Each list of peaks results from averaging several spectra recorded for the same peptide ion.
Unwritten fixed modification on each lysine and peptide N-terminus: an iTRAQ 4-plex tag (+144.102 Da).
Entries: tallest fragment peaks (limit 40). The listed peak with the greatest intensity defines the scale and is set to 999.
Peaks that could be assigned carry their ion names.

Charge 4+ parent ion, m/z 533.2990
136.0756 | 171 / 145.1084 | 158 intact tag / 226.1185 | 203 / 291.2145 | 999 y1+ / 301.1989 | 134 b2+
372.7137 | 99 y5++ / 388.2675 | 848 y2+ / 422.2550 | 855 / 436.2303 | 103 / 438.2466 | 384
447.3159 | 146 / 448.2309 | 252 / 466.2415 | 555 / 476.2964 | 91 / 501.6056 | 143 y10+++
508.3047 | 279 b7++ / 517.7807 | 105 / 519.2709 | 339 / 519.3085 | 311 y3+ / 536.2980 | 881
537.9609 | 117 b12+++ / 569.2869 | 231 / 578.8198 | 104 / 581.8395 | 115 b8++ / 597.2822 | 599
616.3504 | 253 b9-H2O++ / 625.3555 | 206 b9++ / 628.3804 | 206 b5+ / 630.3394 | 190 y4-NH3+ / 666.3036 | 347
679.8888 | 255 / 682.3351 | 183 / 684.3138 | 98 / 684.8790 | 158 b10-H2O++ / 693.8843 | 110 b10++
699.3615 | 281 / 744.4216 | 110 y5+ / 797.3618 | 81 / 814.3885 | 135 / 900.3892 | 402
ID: GVIVDKDFSHPQMPK [99%]
Explained intensity: 39%

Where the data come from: Material from Plasmodium falciparum was analysed. For these spectra the fragmentation method was HCD.